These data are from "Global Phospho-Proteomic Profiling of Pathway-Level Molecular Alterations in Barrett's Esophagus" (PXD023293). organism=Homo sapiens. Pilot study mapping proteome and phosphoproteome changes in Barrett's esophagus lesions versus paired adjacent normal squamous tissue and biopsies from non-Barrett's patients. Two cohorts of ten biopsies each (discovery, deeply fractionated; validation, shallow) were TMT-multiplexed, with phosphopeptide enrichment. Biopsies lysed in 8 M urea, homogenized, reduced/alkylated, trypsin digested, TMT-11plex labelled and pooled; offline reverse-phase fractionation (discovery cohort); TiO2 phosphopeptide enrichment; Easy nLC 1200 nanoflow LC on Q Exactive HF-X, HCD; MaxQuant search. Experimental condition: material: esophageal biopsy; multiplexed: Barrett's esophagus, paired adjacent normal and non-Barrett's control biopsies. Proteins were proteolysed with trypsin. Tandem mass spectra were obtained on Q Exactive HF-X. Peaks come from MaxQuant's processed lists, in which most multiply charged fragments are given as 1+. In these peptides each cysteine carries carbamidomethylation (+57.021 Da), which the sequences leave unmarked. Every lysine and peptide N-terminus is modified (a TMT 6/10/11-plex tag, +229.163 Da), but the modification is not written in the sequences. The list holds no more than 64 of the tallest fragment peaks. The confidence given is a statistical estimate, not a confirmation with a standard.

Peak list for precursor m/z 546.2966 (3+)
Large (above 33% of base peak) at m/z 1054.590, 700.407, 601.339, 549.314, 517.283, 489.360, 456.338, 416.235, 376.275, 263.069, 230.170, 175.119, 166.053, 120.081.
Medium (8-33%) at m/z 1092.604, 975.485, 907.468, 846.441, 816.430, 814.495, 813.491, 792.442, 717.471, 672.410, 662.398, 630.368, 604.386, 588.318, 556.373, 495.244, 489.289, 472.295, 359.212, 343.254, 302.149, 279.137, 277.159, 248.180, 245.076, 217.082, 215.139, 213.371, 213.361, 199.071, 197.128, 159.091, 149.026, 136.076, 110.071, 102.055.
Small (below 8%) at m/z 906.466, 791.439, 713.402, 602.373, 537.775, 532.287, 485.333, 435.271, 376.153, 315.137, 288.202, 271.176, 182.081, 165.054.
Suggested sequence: ADTLTDEINFLR, secure, 99%
Modified residues: only the fixed ones | Elemental formula: C69[13C]4H118N17[15N]O24 | Matched intensity: 34% | Bonds covered: 10 of 11 | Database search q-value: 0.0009 | Order not shown by the fragments: A1-D2
Marked peaks: 102.055 [Imm-E], 120.081 [Imm-F], 175.119 [y1], 230.170 [cleaved tag], 271.176 [y2-NH3], 288.202 [y2], 416.235 [b2], 435.271 [y3], 489.289 [a3], 517.283 [b3], 532.287 [y4-NH3], 549.314 [y4], 602.373 [a4], 630.368 [b4], 662.398 [y5], 713.402 [b5-H2O], 791.439 [y6], 846.441 [b6], 906.466 [y7], 907.468 [y7 13C], 975.485 [b7]